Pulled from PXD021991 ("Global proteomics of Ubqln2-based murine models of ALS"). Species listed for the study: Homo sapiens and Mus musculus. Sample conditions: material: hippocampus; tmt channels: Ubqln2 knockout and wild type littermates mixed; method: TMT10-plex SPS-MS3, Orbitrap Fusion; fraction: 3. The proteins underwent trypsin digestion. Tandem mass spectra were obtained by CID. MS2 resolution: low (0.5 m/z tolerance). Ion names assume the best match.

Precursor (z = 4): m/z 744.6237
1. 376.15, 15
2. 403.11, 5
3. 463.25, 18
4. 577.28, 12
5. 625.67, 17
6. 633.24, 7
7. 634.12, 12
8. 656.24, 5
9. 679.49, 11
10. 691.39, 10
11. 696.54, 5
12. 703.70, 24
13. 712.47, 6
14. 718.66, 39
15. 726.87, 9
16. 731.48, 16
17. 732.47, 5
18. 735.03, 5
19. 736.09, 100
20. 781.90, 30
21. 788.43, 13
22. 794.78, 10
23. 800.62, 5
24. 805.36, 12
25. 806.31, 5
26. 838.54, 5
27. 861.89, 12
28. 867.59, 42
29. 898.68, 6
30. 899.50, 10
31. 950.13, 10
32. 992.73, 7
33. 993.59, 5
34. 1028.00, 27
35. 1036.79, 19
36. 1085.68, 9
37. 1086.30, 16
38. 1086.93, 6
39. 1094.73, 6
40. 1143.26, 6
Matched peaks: 376.15 is y1; 463.25 is y2; 577.28 is y3; 634.12 is y4; 691.39 is y5; 805.36 is y6; 403.11 is y6(2+); 1094.73 is y19(2+); 788.43 is b5; 625.67 is b9(2+); 731.48 is b11(2+); 1036.79 is b17(2+); 1086.30 is b18(2+); 656.24 is b4-18; 806.31 is y6 13C
Sequence: (+229.16)-TLTENYAARPDGDYTSSVNGGNSK(+229.16), 99%
Modified residues: a TMT 6/10/11-plex tag on the N-terminus and a TMT 6/10/11-plex tag on K24 | Formula: C120[13C]8H201N33[15N]2O46 | Calculated monoisotopic mass: 2974.4674 Da | Intensity explained: 31% | Cleavages seen: 10 of 23 | Protein: Zinc finger C2HC domain-containing protein 1A (Zc2hc1a, Q8BJH1) | Protein positions: 262-285 | Measured neutral mass: 2974.466 Da | Residues the ladder does not order: T1-N5, Y6-R9, P10-D11, G12-S17